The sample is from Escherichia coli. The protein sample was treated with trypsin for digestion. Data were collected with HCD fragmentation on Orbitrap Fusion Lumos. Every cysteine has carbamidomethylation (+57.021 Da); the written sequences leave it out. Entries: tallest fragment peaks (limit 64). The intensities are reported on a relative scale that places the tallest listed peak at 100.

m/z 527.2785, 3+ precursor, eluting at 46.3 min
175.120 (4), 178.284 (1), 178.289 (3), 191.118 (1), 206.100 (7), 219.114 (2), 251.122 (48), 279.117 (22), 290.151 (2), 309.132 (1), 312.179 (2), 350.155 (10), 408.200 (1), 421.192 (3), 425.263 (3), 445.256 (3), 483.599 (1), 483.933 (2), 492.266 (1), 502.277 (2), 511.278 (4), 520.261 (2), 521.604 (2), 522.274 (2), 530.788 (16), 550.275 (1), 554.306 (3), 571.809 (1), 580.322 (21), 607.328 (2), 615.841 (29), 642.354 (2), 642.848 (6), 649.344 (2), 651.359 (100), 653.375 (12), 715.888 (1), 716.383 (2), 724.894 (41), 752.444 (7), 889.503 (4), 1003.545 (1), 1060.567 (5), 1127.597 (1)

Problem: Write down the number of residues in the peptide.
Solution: The peptide is 14 residues long.

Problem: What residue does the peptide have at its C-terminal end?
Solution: Arginine, written R.

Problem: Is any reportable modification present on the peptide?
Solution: No, nothing to report.

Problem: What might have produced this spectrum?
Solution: MFAAVGNHVVELHR 99%

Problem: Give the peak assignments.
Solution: 175.120 is y1; 191.118 is internal FA-CO; 219.114 is internal FA; 251.122 is a2; 279.117 is b2; 290.151 is internal FAA; 309.132 is internal GNH; 312.179 is y2; 350.155 is b3; 408.200 is internal VGNH; 421.192 is b4; 425.263 is y3; 445.256 is y7 2+; 483.599 is y13 3+; 483.933 is y13 3+ iso1; 492.266 is a5; 502.277 is y8 2+; 520.261 is b5; 521.604 is p-NH3 3+; 522.274 is y9-NH3 2+; 530.788 is y9 2+; 554.306 is y4; 571.809 is y10-NH3 2+; 580.322 is y10 2+; 607.328 is y11-NH3 2+; 615.841 is y11 2+; 642.354 is y12-H2O 2+; 642.848 is y12-NH3 2+; 651.359 is y12 2+; 653.375 is y5; 715.888 is y13-H2O 2+; 716.383 is y13-NH3 2+; 724.894 is y13 2+; 752.444 is y6; 889.503 is y7; 1003.545 is y8; 1060.567 is y9